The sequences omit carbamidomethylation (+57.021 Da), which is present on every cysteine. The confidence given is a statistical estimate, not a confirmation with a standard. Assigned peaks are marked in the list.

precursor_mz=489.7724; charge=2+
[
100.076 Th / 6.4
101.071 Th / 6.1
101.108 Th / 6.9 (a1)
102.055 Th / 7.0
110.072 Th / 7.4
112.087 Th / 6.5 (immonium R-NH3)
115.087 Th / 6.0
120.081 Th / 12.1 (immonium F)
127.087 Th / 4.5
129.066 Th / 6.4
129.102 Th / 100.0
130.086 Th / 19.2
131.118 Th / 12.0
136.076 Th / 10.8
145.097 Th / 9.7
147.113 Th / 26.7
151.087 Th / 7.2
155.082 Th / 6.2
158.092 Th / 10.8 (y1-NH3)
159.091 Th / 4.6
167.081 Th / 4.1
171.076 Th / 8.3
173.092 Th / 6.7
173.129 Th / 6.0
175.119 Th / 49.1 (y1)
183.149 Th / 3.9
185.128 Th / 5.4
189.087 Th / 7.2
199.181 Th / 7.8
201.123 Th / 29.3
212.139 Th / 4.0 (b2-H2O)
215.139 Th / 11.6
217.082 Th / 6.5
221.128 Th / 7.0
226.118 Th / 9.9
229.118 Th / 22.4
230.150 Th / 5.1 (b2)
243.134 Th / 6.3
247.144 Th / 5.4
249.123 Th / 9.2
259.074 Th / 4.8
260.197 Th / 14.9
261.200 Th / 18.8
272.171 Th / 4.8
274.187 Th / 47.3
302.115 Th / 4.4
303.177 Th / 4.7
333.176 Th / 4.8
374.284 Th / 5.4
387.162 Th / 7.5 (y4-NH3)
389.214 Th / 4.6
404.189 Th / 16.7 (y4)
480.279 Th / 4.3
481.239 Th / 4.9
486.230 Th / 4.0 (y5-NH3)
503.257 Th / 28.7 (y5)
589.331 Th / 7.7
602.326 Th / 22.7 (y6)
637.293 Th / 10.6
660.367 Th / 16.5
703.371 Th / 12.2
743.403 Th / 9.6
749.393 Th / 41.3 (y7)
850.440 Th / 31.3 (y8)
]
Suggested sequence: KTFVVGGDR, 99%
Calculated monoisotopic mass: 977.5294 Da | Error: +0.8 ppm | Share of listed intensity explained: 30% | Protein match: Allophycocyanin alpha chain (apcA, P06112) | Location: 27-35 | Species: Synechococcus sp. | Precursor neutral mass: 977.530 Da | Specificity: one end was not made by the enzyme

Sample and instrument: Species sampled: Synechococcus elongatus PCC 7942 = FACHB-805. Recorded for this sample: strain: PCC 7942; material: isolated thylakoid membranes; genotype: wild type; medium: BG11; treatment: growth light (40 µmol photons m-2 s-1); time: 14 days. Proteins were proteolysed with trypsin. Tandem mass spectra were obtained on Q Exactive.